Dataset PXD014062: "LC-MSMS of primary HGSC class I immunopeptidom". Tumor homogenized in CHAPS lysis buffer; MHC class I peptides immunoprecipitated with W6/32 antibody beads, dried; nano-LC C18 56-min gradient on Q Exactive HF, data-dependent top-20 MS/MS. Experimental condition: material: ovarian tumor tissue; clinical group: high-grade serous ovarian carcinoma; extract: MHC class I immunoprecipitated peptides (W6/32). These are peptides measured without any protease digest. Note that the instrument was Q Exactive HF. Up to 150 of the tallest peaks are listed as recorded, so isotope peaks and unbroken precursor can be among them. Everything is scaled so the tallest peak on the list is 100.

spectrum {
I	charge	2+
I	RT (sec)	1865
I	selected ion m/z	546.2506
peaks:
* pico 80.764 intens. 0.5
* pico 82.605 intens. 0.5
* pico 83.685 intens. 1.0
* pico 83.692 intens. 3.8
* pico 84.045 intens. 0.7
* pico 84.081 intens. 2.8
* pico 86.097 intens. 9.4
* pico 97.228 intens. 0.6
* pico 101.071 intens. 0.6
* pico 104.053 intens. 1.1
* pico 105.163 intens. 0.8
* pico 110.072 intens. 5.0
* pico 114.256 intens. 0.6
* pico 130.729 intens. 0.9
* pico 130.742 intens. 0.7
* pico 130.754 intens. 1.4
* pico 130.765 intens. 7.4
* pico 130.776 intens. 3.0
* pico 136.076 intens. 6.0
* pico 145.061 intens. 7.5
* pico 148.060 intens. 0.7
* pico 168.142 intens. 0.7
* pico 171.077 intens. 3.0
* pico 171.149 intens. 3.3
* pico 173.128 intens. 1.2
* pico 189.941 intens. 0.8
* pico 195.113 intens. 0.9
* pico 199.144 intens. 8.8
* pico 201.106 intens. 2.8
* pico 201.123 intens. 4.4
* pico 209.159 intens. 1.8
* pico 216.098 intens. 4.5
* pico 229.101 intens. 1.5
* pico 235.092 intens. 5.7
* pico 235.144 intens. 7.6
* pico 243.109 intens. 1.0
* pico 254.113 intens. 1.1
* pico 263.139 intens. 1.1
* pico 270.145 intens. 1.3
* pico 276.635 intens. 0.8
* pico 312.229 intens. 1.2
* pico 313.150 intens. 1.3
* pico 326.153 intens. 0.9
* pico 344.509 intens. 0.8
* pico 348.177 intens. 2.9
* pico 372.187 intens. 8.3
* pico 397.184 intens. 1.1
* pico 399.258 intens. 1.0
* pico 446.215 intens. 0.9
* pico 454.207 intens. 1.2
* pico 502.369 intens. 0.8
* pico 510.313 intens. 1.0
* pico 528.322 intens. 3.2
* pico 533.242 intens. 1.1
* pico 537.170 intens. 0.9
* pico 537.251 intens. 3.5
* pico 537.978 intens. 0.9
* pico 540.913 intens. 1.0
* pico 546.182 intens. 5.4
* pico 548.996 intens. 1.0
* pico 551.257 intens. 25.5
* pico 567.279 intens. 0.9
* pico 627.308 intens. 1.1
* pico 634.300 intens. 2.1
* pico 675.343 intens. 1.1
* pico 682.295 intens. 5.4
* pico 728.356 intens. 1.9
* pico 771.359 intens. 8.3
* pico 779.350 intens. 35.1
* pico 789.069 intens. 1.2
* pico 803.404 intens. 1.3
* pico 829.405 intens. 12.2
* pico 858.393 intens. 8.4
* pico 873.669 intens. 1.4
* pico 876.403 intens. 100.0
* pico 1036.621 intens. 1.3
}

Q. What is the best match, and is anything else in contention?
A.
  SGAPPMPGGPHS: 0.99

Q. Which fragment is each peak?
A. 876.403 -> y9 | 779.350 -> y8 | 551.257 -> y6 | 858.393 -> y9-H2O | 145.061 -> b2 | 682.295 -> y7 | 110.072 -> immonium H | 216.098 -> b3 | 537.251 -> internal PPMPGG | 201.106 -> internal PM-CO | 229.101 -> internal PM | 313.150 -> b4 | 454.207 -> y5 | 533.242 -> y6-H2O | 104.053 -> immonium M | 397.184 -> y4 | 243.109 -> y2 | 326.153 -> internal PPM | 195.113 -> internal PP | 446.215 -> internal PGGPH